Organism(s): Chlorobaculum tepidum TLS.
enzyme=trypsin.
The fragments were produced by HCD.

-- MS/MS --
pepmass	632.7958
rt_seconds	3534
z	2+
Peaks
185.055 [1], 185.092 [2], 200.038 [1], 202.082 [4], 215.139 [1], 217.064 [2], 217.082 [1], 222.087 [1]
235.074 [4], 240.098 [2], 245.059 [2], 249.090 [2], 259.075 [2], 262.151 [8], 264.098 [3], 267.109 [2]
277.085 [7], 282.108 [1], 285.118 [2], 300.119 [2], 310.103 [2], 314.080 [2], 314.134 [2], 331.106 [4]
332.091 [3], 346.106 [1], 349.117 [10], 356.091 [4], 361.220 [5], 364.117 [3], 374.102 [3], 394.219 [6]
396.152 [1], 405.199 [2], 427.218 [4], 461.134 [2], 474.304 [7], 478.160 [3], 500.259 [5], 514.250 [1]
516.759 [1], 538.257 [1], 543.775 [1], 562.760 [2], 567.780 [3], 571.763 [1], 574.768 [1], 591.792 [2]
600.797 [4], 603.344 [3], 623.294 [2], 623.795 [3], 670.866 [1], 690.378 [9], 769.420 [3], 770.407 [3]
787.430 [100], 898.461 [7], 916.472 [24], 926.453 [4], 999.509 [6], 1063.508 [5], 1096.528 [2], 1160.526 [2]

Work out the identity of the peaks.
ion	m/z
b2-NH3+	185.06
internal PS	185.09
b2+	202.08
internal SM[Oxidation]-H2O	217.06
internal SE	217.08
internal SM[Oxidation]	235.07
internal M[Oxidation]E-CO	249.09
internal M[Oxidation]E-H2O	259.08
y2+	262.15
internal M[Oxidation]E	277.09
b3-CH4SO+	285.12
internal EPS	314.13
b3-H2O+	331.11
b3-NH3+	332.09
internal SM[Oxidation]E-H2O	346.11
b3+	349.12
y3+	361.22
internal SM[Oxidation]E	364.12
y7++	394.22
internal PSEL	427.22
b4-NH3+	461.13
y4+	474.30
b4+	478.16
precursor-CH4SO++	600.80
y5+	603.34
precursor-H2O++	623.80
y6+	690.38
y7-H2O+	769.42
y7-NH3+	770.41
y7+	787.43
y8-H2O+	898.46
y8+	916.47
y9-CH4SO+	999.51
y9+	1063.51

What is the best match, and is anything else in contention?
NSM[Oxidation]EPSELVSR
Estimated confidence: 0.99

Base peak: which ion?
The peak at m/z 787.430 is assigned to y7+, which represents the last 7 residues (PSELVSR), charge 1+.

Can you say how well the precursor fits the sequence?
Calculation gives m/z 632.7955, hence an error of +0.4 ppm.

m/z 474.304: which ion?
At m/z 474.304: y4+, corresponding to the last 4 residues (LVSR), charge 1+.

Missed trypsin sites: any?
None present.